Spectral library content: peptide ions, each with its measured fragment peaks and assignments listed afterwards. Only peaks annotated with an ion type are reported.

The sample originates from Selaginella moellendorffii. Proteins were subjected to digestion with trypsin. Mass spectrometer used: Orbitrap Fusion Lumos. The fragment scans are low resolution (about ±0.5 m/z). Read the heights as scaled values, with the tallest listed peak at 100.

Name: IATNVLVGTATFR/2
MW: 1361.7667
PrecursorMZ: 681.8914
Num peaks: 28
423.4 10 y3
471.4 5 a5
481.4 5 b5-H2O
482.4 9 b5-NH3
494.4 12 y4
499.4 24 b5
590.1 14 y11++
595.5 32 y5
596.6 7 y5 13C
612.5 21 b6
634.5 8 y6-H2O
652.5 100 y6
653.6 24 y6 13C
673.2 89 precursor-H2O++
693.6 9 b7-H2O
694.6 15 b7-NH3
711.6 28 b7
712.6 14 b7 13C
751.6 50 y7
752.6 14 y7 13C
768.5 9 b8
851.7 8 b9-H2O
864.7 77 y8
865.7 25 y8 13C
869.7 6 b9
922.8 8 b10-H2O
940.7 7 b10
963.8 9 y9
Certainty: 99%

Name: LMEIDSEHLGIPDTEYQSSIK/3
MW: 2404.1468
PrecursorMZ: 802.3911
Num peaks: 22
563.6 6 b10++
575.6 14 y10-H2O++
584.7 100 y10++
620.3 13 b11++
641.1 4 y11++
668.7 3 b12++
725.7 8 y6
726.6 4 y6 13C
854.6 3 y7
859.3 3 y15++
902.6 4 y16++
955.7 8 y8 or b8
960.4 23 y17++
1017.0 26 y18++
1070.7 4 y9
1081.5 73 y19++
1125.8 12 b10
1126.8 8 b10 13C
1167.8 35 y10
1168.8 24 y10 13C
1238.9 48 b11
1239.9 32 b11 13C
Certainty: 99%